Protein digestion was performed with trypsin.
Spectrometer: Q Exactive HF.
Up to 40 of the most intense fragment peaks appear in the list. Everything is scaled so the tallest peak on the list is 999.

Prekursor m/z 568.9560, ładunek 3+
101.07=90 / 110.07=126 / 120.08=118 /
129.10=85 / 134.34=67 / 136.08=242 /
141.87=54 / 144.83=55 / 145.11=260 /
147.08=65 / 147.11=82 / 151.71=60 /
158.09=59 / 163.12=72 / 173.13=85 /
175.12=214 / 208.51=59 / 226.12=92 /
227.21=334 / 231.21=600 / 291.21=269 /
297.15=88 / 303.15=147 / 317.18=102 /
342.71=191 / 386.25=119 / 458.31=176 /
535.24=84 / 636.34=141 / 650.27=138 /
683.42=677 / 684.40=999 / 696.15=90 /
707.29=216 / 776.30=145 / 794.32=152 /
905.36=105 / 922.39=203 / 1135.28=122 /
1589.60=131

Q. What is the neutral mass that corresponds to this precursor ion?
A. 1703.846 Da, from (m/z − 1.00728) × 3.

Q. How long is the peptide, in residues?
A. 14 residues.

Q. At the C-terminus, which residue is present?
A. Arginine (R).

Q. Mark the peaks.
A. 175.12 y(1) | 458.31 y(4) | 684.40 y(6) | 342.71 y(6)^2+ | 386.25 b(2) | 535.24 b(3) | 650.27 b(4) | 707.29 b(5) | 794.32 b(6) | 922.39 b(7) | 158.09 y(1)-NH3 | 905.36 b(7)-NH3 | 101.07 Q immonium | 145.11 tag ion

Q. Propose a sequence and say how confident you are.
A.
1. [iTRAQ4plex]-LQC[Methylthio]N[Deamidated]GSQVPEAVLR, probability 0.99

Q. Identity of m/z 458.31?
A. You are looking at y(4) at m/z 458.31, which corresponds to the last 4 residues (AVLR), charge 1+.

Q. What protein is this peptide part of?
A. Alpha-amylase inhibitor 0.19 (P01085, Triticum aestivum), residues 26 to 39; the same sequence is also encoded elsewhere (other genes: 29).

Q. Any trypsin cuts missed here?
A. It has none.